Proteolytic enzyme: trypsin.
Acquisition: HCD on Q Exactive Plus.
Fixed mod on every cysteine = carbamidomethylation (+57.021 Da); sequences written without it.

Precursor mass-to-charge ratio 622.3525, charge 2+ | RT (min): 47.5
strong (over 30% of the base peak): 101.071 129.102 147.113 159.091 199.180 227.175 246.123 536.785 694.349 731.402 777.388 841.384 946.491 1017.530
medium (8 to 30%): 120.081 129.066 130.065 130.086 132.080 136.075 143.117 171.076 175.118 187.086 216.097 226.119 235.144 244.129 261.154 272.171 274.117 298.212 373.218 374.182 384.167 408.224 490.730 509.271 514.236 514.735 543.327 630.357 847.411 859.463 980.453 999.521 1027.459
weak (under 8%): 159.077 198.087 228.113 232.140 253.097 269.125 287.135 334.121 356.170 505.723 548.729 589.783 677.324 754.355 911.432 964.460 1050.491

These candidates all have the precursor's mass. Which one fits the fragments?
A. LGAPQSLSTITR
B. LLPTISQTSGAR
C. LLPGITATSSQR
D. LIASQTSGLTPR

The answer is LIASQTSGLTPR, option D.

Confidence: confident
Peak assignments: 101.071 immonium Q, 175.118 y1, 199.180 a2, 227.175 b2, 269.125 internal ASQ-H2O, 272.171 y2, 287.135 internal ASQ, 298.212 b3, 373.218 y3, 509.271 y10^2, 543.327 y5, 630.357 y6, 731.402 y7, 859.463 y8, 946.491 y9, 999.521 y10-H2O, 1017.530 y10